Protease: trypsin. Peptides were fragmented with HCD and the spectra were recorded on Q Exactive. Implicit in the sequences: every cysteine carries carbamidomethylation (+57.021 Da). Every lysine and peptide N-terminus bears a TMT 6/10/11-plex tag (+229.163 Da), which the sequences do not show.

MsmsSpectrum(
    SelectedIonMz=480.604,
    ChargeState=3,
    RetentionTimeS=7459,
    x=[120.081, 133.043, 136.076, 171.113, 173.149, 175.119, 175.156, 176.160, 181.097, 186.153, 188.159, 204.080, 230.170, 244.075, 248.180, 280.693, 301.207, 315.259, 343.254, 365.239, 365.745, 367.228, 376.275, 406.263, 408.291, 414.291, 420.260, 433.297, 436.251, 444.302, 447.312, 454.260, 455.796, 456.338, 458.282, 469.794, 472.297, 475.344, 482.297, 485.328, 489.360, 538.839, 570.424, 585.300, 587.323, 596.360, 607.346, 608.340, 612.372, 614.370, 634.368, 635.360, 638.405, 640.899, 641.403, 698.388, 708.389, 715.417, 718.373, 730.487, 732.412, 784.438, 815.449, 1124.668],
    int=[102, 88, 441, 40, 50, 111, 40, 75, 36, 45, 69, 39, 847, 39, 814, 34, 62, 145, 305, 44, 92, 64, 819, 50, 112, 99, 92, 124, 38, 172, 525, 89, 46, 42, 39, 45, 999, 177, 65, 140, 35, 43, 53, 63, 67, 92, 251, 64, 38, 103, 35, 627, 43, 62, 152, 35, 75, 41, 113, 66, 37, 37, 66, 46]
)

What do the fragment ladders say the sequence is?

With m/z 480.604 and charge 3+, the precursor has a neutral mass of 1438.790 Da.

y series from the C-terminal end, starting value H2O + H+ (19.018):
y1 376.275: +357.257 = K(+229.16)
y2 447.312: +71.037 = A
y3 607.346: +160.034 = C(+57.02)
y4 708.389: +101.043 = T
Final y -> MH+: 731.41 = an unread stretch

b ladder from the N-terminus, baseline proton = 1.007:
b1 343.254: +342.247 = L/I with the terminal +229.16
b2 472.297: +129.043 = E
b3 635.360: +163.063 = Y
b4 732.412: +97.052 = P

The peptide that matches is LEYPTCAK, with a calculated mass of 1438.790 Da. The mass differences alone cannot distinguish L from I.

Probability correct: 0.99
Marked peaks: 472.30 = b2, 230.17 = cleaved tag, 376.28 = y1, 635.36 = b3, 447.31 = y2, 136.08 = Imm-Y, 343.25 = b1, 607.35 = y3, 444.30 = a2, 315.26 = a1, 133.04 = Imm-C(cam), 708.39 = y4, 815.45 = b5-H2O, 732.41 = b4